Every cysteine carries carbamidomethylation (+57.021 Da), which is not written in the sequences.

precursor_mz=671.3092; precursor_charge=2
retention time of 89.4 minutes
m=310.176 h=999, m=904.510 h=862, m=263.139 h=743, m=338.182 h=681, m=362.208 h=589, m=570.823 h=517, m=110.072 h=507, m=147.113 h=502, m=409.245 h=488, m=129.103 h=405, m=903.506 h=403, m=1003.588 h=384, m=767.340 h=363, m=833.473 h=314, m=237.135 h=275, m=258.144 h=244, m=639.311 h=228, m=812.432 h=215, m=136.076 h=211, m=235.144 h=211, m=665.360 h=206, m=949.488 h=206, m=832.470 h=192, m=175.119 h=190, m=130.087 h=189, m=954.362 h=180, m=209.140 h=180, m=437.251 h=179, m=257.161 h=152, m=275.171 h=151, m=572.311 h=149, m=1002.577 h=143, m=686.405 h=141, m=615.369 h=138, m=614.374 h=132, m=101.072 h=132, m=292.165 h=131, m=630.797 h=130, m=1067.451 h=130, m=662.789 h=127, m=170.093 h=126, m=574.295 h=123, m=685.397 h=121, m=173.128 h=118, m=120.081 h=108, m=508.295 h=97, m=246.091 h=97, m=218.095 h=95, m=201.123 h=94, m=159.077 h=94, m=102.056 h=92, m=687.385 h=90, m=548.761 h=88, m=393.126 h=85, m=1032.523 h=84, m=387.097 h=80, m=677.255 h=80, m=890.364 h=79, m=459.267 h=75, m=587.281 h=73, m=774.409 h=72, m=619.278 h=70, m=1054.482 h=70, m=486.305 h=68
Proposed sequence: TGESSLPFESCK 0.90
Modifications: only the fixed ones
Monoisotopic mass: 1340.5918 Da
Precursor mass error: +8.9 ppm
Cleavages seen: 4 of 11
Protein: ATP-binding cassette sub-family C member 9 (ABCC9, O60706)
Location: 621-632
Taxon: Homo sapiens
Neutral mass: 1340.604 Da
Stretches of unproven order: T1-G2, S4-L6, P7-C11
Annotation: y1 = 147.11, y6 = 767.34, y9 = 1054.48, b2 = 159.08, y1-H2O = 129.10, y1-NH3 = 130.09, p-NH3 2+ = 662.79, immonium E = 102.06, immonium F = 120.08

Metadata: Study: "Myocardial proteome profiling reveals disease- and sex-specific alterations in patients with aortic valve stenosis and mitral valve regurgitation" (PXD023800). The biological source of the sample is Homo sapiens. Sample details: run type: pooled QC; method: Q Exactive HF-X, label-free data-dependent acquisition, unfractionated. Peptides were produced with trypsin as the protease. Fragmented using HCD.